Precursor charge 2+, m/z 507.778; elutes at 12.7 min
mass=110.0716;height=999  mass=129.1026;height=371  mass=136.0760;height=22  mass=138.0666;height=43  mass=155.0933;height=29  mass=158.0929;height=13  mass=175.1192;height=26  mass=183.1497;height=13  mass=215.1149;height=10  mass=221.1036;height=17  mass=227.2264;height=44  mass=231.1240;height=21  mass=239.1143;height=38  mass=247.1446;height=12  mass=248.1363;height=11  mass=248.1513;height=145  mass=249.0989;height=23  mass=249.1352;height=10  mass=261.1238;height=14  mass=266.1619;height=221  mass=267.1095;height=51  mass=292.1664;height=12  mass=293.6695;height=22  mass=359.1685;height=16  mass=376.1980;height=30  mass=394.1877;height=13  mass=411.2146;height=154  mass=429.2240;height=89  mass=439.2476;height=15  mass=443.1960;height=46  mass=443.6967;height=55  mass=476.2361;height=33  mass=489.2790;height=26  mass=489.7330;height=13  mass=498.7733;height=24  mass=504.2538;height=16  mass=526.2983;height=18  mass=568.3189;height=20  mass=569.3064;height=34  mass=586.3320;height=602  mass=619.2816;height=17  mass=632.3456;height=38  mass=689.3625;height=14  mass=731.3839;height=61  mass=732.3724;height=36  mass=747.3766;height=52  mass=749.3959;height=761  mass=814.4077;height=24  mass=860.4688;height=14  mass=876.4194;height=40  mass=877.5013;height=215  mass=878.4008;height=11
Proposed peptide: HKYPIGSGR - firm
PTMs: none
Backbone bonds with an ion: 6 of 8
Neutral mass: 1013.541 Da
Order taken from the database: G6-G8
Marked peaks:
175.1192  y1
376.1980  y4
489.2790  y5
586.3320  y6
293.6695  y6^2
749.3959  y7
439.2476  y8^2
266.1619  b2
429.2240  b3
158.0929  y1-NH3
215.1149  y2-NH3
359.1685  y4-NH3
568.3189  y6-H2O
569.3064  y6-NH3
731.3839  y7-H2O
732.3724  y7-NH3
860.4688  y8-NH3
248.1513  b2-H2O
249.1352  b2-NH3
411.2146  b3-H2O
498.7733  parent-H2O^2
261.1238  int(YP)
292.1664  int(KY)
110.0716  Imm-H
136.0760  Imm-Y

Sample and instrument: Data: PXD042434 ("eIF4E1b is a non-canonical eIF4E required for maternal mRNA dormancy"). The sample originates from Danio rerio. Enzyme: trypsin. Fragmented using HCD.